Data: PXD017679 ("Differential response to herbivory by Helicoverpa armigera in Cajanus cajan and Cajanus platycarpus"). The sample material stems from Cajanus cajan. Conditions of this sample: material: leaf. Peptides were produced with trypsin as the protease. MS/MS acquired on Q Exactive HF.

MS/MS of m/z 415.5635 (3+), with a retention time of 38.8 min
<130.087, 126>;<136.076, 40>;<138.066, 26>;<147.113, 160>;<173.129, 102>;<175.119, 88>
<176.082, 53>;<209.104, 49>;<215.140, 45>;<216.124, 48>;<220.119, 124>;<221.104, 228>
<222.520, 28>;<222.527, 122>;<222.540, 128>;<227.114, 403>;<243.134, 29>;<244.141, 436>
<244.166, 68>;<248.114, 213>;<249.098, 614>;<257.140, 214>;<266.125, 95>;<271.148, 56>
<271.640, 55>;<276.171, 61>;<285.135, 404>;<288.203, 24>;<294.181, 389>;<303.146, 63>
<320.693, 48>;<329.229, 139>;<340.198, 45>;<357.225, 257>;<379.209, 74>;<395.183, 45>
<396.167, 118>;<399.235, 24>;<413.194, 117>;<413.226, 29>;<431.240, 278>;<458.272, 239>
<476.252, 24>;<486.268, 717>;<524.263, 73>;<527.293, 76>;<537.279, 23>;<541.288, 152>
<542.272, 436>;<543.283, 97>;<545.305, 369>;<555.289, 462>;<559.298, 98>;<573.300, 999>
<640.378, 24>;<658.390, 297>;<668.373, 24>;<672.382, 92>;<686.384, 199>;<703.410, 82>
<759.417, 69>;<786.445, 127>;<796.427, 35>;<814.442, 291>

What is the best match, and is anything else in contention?
SRLESLQHFK (prob. 0.99)

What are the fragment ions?
130.087 [y1-NH3]; 147.113 [y1]; 215.140 [internal-LE-CO]; 216.124 [y3^2]; 227.114 [b2-NH3]; 243.134 [internal-LE]; 244.141 [b2]; 257.140 [internal-HF-CO]; 266.125 [internal-QH]; 271.640 [y4-NH3^2]; 276.171 [y2-H2O]; 285.135 [internal-HF]; 294.181 [y2]; 329.229 [a3]; 340.198 [b3-NH3]; 357.225 [b3]; 379.209 [internal-LQH]; 399.235 [internal-RLE]; 413.194 [internal-QHF]; 431.240 [y3]; 458.272 [a4]; 476.252 [b8^2]; 486.268 [b4]; 541.288 [y4-H2O]; 542.272 [y4-NH3]; 545.305 [a5]; 555.289 [b5-H2O]; 559.298 [y4]; 573.300 [b5]; 658.390 [a6]; 668.373 [b6-H2O]; 672.382 [y5]; 686.384 [b6]; 759.417 [y6]; 786.445 [a7]; 796.427 [b7-H2O]; 814.442 [b7]

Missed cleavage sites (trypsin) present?
1; cleavage was missed after R2.

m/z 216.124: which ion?
Identity of m/z 216.124: y3^2 - the last 3 residues (HFK), charge 2+.